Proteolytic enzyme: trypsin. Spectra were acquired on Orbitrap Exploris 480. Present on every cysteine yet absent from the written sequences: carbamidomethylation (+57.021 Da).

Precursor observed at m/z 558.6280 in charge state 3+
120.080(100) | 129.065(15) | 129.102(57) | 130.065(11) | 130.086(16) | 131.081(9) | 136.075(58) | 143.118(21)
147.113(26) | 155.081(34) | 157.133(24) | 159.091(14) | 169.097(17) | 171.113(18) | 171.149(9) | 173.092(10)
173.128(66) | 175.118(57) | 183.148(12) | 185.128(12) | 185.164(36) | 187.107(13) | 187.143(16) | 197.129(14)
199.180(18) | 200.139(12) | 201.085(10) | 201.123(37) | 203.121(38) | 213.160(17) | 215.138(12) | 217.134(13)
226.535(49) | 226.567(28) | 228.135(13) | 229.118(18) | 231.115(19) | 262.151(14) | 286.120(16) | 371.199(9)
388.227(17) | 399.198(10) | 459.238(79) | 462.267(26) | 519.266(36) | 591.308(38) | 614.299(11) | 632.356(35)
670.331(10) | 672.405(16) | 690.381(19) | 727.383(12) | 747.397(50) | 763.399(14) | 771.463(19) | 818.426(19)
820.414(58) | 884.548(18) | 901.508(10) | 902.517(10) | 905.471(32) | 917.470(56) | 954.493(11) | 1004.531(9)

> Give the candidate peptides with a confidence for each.
AGEADIIVSAGVETVSR - 99%

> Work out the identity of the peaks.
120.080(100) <unknown> | 129.065(15) <b2> | 129.102(57) <unknown> | 130.065(11) <unknown> | 130.086(16) <unknown> | 131.081(9) <unknown> | 136.075(58) <unknown> | 143.118(21) <unknown>
147.113(26) <unknown> | 155.081(34) <unknown> | 157.133(24) <unknown> | 159.091(14) <unknown> | 169.097(17) <unknown> | 171.113(18) <unknown> | 171.149(9) <unknown> | 173.092(10) <unknown>
173.128(66) <unknown> | 175.118(57) <y1> | 183.148(12) <unknown> | 185.128(12) <unknown> | 185.164(36) <unknown> | 187.107(13) <unknown> | 187.143(16) <unknown> | 197.129(14) <unknown>
199.180(18) <unknown> | 200.139(12) <unknown> | 201.085(10) <unknown> | 201.123(37) <unknown> | 203.121(38) <unknown> | 213.160(17) <unknown> | 215.138(12) <unknown> | 217.134(13) <unknown>
226.535(49) <unknown> | 226.567(28) <unknown> | 228.135(13) <unknown> | 229.118(18) <unknown> | 231.115(19) <unknown> | 262.151(14) <y2> | 286.120(16) <unknown> | 371.199(9) <unknown>
388.227(17) <unknown> | 399.198(10) <unknown> | 459.238(79) <unknown> | 462.267(26) <y4> | 519.266(36) <unknown> | 591.308(38) <y5> | 614.299(11) <unknown> | 632.356(35) <unknown>
670.331(10) <b7> | 672.405(16) <unknown> | 690.381(19) <y6> | 727.383(12) <unknown> | 747.397(50) <y7> | 763.399(14) <unknown> | 771.463(19) <unknown> | 818.426(19) <y8>
820.414(58) <unknown> | 884.548(18) <unknown> | 901.508(10) <unknown> | 902.517(10) <unknown> | 905.471(32) <y9> | 917.470(56) <unknown> | 954.493(11) <unknown> | 1004.531(9) <y10>

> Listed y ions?
y1, y2, y4, y5, y6, y7, y8, y9 and y10.

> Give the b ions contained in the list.
b2 and b7.

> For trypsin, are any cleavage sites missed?
No.

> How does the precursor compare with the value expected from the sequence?
We calculate m/z 558.6283, so the error is -0.6 ppm.